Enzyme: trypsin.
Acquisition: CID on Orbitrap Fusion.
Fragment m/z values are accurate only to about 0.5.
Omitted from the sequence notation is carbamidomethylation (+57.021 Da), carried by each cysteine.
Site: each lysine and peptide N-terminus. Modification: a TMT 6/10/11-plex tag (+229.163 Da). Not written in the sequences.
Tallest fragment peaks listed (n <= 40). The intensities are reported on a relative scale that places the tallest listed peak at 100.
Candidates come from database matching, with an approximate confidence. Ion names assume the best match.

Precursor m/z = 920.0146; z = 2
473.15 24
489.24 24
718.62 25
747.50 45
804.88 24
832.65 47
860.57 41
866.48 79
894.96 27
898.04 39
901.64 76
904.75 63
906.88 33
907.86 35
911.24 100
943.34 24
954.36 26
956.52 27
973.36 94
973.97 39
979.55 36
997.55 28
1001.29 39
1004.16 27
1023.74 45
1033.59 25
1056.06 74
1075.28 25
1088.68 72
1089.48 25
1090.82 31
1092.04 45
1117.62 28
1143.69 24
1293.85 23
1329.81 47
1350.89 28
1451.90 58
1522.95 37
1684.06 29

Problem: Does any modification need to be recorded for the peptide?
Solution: Modifications to report: none.

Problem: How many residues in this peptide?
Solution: It has 16 residues.

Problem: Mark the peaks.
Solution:
y8	866.48
y9	979.55
y12	1293.85
y13	1350.89
y14	1451.90
y15	1522.95
b3	489.24
b6	747.50
b7	860.57
b10	1117.62
b12	1329.81
b8-17	956.52
parent-18^2	911.24

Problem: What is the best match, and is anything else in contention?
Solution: SATGNSILGSLVFTSR
Estimated probability: 99%
Close rivals: none in contention

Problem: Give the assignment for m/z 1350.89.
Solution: m/z: 1350.89 | Ion: y13 | Description: the last 13 residues (GNSILGSLVFTSR), charge 1+

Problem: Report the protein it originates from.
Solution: GTPase IMAP family member 8 (GIMAP8, Q8ND71), residues 452 to 467.

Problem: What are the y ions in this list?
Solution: y8, y9, y12, y13, y14 and y15.